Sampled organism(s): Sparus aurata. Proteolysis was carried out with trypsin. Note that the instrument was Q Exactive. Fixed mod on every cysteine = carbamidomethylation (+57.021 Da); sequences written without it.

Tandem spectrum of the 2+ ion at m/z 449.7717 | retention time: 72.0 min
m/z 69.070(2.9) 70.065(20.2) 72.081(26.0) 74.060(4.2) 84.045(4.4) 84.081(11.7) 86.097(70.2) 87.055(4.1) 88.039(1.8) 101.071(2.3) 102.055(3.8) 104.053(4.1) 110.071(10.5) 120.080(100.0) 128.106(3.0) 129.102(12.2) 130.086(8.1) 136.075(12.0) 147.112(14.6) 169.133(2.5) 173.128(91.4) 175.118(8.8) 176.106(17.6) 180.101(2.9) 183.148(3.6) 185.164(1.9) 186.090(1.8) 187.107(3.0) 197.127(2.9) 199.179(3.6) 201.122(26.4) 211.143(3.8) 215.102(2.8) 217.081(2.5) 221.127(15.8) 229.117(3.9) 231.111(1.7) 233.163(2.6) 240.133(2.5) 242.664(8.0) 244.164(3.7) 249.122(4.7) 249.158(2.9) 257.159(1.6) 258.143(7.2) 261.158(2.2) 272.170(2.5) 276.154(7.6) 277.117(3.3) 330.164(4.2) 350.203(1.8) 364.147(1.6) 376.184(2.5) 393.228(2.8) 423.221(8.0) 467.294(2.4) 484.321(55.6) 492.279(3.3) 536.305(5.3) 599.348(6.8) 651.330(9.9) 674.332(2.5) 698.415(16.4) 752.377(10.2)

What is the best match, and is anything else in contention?
SIVDPLVR (99%)

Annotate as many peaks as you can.
70.065,imm(P)
72.081,imm(V)
86.097,imm(L/I)
88.039,imm(D)
173.128,a2
175.118,y1
183.148,int PL-CO
187.107,int VD-CO
201.122,b2
211.143,int PL
215.102,int VD
242.664,y4^2+
257.159,y2-NH3
467.294,y4-NH3
484.321,y4
599.348,y5
698.415,y6
Probably co-isolated: FTDLFEK (2+, m/z 450.23): y1 147.112, b2 249.122, y2 276.154, b3 364.147, y3 423.221, y4 536.305, y5 651.330, y6 752.377